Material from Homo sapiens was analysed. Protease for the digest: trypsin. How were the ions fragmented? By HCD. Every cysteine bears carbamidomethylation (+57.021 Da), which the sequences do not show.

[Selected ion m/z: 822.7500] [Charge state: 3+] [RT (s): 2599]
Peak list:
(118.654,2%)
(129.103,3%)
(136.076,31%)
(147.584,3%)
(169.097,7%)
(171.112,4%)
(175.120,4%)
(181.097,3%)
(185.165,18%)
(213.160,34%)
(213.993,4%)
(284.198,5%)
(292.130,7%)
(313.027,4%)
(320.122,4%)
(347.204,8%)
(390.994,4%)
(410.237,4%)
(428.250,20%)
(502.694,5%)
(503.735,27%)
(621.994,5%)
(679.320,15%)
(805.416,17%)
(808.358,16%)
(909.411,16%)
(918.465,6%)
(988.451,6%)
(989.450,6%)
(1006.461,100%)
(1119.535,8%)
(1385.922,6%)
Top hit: VLAPASTLQSSYQIPTENSMTAR via the M+1 peak
Reliability: 90%
Source protein: Desmoglein-2 (DSG2, Q14126)
Protein positions: 1050-1072
Organism: Homo sapiens
Measured neutral mass: 2465.228 Da (M+1 peak)
Order not shown by the fragments: V1-L2, P4-I14, N18-M20, T21-A22
Peak annotations: {"y1": 175.120, "y3": 347.204, "y6": 679.320, "y7": 808.358, "y8": 909.411, "y9": 1006.461, "y9++": 503.735, "b2": 213.160, "b3": 284.198, "y9-H2O": 988.451, "a2": 185.165, "internal AP": 169.097, "internal YQ": 292.130, "immonium Y": 136.076, "y9-H2O M+1": 989.450}